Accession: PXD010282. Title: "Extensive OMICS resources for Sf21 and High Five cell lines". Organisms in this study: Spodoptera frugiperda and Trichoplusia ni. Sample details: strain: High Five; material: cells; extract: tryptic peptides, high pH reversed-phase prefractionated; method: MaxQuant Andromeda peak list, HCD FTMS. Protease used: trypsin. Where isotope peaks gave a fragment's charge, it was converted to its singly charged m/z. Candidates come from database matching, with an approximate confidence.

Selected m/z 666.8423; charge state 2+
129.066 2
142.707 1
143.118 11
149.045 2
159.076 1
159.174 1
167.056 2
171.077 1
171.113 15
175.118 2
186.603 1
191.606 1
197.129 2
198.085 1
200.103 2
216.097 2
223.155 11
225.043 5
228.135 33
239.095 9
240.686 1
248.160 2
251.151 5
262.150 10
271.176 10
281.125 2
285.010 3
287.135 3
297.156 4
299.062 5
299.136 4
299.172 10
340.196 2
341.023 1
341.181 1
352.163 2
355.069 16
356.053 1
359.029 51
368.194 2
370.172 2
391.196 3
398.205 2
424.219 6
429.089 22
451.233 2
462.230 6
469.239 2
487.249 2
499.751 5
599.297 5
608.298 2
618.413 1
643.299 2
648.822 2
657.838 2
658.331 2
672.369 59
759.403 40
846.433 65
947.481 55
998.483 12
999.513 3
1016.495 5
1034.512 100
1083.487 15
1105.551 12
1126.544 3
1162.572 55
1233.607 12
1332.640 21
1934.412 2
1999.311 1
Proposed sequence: VAGASTSSPLAESR (99%)
Chemical formula: C54H93N17O22 | Monoisotopic mass: 1331.6681 Da | Precursor mass error: +1.5 ppm | Matched intensity: 69% | Precursor neutral mass: 1331.670 Da
Matched peaks:
129.07  int(AG)
143.12  a2
159.08  int(AS)
171.11  b2
175.12  y1
198.09  int(GAS-H2O)
200.10  int(AGA)
216.10  int(GAS)
228.14  b3
262.15  y2
271.18  a4
287.14  int(AGAS)
299.17  b4
368.19  b5-H2O
391.20  y3
462.23  y4
469.24  b6-H2O
487.25  b6
608.30  y13-H2O^2+
643.30  b8-H2O
657.84  prec-H2O^2+
658.33  prec-NH3^2+
672.37  y6
759.40  y7
846.43  y8
947.48  y9
1016.50  y10-H2O
1034.51  y10
1105.55  y11
1162.57  y12
1233.61  y13